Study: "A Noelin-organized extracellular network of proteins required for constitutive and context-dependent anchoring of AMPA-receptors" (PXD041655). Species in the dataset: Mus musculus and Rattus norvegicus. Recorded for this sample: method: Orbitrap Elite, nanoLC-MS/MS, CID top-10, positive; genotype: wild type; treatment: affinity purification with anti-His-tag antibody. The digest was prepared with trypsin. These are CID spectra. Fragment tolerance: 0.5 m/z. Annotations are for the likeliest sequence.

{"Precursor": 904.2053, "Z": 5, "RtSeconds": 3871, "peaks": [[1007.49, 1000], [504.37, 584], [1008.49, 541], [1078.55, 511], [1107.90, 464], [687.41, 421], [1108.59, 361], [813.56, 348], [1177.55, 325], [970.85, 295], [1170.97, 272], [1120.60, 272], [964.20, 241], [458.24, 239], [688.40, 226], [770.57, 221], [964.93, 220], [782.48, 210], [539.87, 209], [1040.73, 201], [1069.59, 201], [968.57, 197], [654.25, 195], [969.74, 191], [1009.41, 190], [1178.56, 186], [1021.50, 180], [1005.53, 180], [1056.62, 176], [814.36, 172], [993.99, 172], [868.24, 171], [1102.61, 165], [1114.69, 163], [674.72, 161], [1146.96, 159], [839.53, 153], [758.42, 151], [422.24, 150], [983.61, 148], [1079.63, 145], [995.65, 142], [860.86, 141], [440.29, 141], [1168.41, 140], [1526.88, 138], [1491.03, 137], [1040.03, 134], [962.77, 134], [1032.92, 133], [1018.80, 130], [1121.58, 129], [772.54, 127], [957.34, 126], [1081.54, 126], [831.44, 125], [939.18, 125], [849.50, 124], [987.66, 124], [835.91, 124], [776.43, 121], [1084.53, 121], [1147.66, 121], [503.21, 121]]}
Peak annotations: y8+ at 1007.49, y8++ at 504.37, y8+ iso1 at 1008.49, y9+ at 1078.55, b11-NH3+ at 1108.59, b15++ at 813.56, y10+ at 1177.55, y19++ at 1120.60, b5+ at 458.24, b8+ at 770.57, y6+ at 782.48, y9++ at 539.87, a10+ at 968.57, y5+ at 654.25, y10+ iso1 at 1178.56, a9+ at 839.53, y3+ at 422.24, y9+ iso1 at 1079.63, b5-H2O+ at 440.29, b14+ at 1526.88, b20++ at 1081.54, b9-H2O+ at 849.50
Matches:
* STGVLPTNPEESWQVYSSAQDSEGRC(+57.02)IC(+57.02)TVVAPQQTMC(+57.02)SR selected as M+1 0.60
* STGVLPTN(+0.98)PEESWQVYSSAQDSEGRC(+57.02)IC(+57.02)TVVAPQQTMC(+57.02)SR 0.05
* STGVLPTNPEESWQVYSSAQ(+0.98)DSEGRC(+57.02)IC(+57.02)TVVAPQQTMC(+57.02)SR 0.05
* STGVLPTNPEESWQ(+0.98)VYSSAQDSEGRC(+57.02)IC(+57.02)TVVAPQQTMC(+57.02)SR 0.05
Precursor neutral mass: 4515.990 Da (M+1 peak)